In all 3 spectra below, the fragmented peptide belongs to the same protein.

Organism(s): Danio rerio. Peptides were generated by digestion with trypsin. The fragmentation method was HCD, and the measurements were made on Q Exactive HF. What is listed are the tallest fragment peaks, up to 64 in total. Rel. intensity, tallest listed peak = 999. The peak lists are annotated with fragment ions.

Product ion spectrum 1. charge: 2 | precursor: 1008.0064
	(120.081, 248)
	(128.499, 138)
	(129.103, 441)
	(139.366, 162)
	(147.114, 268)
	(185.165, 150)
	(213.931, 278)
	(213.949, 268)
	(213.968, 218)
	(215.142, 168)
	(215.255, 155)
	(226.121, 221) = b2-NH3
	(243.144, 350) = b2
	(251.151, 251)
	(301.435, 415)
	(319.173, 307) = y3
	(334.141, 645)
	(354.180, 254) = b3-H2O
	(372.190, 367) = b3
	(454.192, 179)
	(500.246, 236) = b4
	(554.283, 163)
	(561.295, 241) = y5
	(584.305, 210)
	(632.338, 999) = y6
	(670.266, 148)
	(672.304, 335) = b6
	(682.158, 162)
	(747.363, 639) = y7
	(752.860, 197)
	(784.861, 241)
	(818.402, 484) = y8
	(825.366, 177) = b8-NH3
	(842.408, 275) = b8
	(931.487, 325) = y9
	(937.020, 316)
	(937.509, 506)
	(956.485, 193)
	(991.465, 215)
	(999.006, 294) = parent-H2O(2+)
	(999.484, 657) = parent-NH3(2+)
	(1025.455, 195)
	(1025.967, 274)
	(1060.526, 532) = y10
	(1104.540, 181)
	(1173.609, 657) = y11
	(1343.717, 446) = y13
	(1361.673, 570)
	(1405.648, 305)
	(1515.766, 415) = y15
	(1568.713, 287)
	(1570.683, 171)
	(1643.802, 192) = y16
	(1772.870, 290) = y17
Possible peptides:
1. NKEQGDGIIELAN[+0.9840]ALESGR - 99%

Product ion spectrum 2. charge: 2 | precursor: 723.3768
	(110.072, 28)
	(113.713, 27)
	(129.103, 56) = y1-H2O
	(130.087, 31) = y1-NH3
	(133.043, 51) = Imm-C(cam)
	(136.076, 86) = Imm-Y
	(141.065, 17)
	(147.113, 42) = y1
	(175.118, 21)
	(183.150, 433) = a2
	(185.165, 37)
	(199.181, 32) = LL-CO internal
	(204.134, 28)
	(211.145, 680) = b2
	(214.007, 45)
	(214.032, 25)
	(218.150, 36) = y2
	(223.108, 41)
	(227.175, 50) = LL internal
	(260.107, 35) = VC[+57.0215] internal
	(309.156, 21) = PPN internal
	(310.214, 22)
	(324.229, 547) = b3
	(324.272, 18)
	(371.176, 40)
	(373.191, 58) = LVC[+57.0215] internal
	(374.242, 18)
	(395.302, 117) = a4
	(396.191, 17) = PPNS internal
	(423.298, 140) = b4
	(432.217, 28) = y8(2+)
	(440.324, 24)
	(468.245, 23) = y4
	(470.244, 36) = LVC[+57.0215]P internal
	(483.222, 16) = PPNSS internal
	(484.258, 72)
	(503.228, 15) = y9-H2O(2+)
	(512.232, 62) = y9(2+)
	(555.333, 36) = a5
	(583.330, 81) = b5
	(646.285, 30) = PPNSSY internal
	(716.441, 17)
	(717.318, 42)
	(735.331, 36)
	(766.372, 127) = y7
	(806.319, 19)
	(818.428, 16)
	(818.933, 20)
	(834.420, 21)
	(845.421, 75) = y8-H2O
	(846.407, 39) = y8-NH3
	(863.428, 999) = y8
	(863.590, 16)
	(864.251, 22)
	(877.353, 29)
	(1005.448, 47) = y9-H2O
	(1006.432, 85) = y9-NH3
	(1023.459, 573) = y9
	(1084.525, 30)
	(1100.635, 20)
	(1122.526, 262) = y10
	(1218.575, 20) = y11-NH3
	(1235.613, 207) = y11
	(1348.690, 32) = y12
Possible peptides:
1. PLLVC[+57.0215]PPNSSYAK - 99%

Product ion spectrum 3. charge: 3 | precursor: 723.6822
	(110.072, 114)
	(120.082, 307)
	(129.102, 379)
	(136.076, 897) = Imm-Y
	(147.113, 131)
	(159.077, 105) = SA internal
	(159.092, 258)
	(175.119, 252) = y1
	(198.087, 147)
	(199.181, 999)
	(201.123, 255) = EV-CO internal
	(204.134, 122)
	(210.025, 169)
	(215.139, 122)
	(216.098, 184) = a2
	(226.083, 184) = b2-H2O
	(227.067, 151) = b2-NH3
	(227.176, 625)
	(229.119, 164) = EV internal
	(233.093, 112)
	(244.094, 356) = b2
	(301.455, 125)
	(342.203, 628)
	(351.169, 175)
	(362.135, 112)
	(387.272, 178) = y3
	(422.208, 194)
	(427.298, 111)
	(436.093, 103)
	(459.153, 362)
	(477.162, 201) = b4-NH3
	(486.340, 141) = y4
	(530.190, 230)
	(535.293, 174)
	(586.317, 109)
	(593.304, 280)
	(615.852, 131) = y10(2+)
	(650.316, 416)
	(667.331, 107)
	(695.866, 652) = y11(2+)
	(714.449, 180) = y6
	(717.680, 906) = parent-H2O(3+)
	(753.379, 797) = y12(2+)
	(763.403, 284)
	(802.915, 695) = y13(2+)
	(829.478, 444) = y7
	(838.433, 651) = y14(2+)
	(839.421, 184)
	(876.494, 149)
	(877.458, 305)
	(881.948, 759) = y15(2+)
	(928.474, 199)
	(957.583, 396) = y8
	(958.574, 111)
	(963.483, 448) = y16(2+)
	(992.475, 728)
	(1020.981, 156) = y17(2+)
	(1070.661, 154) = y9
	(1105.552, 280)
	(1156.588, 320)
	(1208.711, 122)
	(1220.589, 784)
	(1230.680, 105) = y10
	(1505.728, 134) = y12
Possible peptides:
1. QDYSAVDC[+57.0215]C[+57.0215]IKDEVVVLR - 99%

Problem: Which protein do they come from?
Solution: Uncharacterized protein LOC767682 (sb:cb283, Q08CQ0).

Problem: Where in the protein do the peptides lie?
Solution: QDYSAVDCCIKDEVVVLR (44-61), PLLVCPPNSSYAK (107-119), NKEQGDGIIELANALESGR (157-175).

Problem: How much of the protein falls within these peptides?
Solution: Of 512 residues, they cover 50 (10%).